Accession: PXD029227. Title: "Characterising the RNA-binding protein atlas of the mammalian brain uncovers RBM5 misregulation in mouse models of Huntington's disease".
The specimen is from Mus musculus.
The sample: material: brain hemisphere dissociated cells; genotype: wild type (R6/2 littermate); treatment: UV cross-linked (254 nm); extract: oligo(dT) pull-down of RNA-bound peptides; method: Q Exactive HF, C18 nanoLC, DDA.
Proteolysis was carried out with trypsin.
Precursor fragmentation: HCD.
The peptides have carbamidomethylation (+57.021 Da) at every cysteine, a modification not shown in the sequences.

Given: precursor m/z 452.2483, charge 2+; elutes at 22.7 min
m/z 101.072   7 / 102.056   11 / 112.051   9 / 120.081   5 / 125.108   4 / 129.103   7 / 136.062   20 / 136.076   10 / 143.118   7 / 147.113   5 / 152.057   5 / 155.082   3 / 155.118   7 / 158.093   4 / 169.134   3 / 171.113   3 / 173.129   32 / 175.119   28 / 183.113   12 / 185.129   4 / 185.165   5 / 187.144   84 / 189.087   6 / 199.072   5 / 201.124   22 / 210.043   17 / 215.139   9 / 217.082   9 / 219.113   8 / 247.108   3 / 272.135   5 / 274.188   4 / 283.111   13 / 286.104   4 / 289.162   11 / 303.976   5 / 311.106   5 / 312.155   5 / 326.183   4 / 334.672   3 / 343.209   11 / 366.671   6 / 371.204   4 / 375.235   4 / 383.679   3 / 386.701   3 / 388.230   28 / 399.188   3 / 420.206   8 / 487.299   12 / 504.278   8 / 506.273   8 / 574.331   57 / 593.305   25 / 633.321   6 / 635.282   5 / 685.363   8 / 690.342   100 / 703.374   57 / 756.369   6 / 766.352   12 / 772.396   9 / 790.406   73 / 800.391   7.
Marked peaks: {"y(1) +R": 175.119, "y(2) +N": 289.162, "y(3) +V": 388.230, "y(4) +V": 487.299, "y(5) +S": 574.331, "y(6) +E": 703.374, "y(7) +S": 790.406, "b(2) +LS": 201.124, "y(1)-NH3": 158.093, "y(2)-NH3": 272.135, "y(3)-NH3": 371.204, "y(6)-H2O": 685.363, "y(7)-H2O": 772.396, "y(7)-H2O 2+": 386.701, "b(2)-H2O": 183.113, "b(3)-H2O": 312.155, "b(4)-H2O": 399.188, "a(2)": 173.129, "int. SE-CO": 189.087, "int. SE-H2O": 199.072, "int. SE": 217.082, "imm. E": 102.056}
Interpretation: LSESVVNR
Estimated probability: 0.99
Could also be: none
Modified residues: none
Elemental formula: C37H66N12O14
Error: -0.1 ppm
Matched intensity: 46%
From protein: MICOS complex subunit Mic25 (Chchd6, Q91VN4)
Residues: 30-37
Neutral mass: 902.482 Da
Order not shown by the fragments: none
Probably mixed in: M[+15.9949]YSYPAR, charge 2, m/z 452.21; its peaks: b(2) 311.106, y(3) 343.209, y(4) 506.273, y(5) 593.305, y(6) 756.369